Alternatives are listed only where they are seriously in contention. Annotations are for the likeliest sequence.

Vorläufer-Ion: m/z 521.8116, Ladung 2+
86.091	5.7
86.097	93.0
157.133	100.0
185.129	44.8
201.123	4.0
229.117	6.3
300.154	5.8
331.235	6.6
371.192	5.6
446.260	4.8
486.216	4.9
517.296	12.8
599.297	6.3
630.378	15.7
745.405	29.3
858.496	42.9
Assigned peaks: 331.235 = y3, 446.260 = y4, 517.296 = y5, 630.378 = y6, 745.405 = y7, 858.496 = y8, 185.129 = b2, 157.133 = a2, 201.123 = int LD-CO, 229.117 = int LD, 300.154 = int DLA, 371.192 = int LADA, 86.097 = L/I immonium
Interpretation: AILDLADALK
Certainty: 99%
Modifications: none; Precursor mass error: +1.6 ppm; Bonds covered: 6 of 9; Source protein: Ornithine carbamoyltransferase (RAM_30970, A0A9R0UBA7); Taxon: Amycolatopsis mediterranei

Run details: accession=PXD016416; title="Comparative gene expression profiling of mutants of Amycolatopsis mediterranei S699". Sample from Amycolatopsis mediterranei S699. Conditions of this sample: material: cells. Protease for the digest: trypsin. Acquisition instrument: Q Exactive.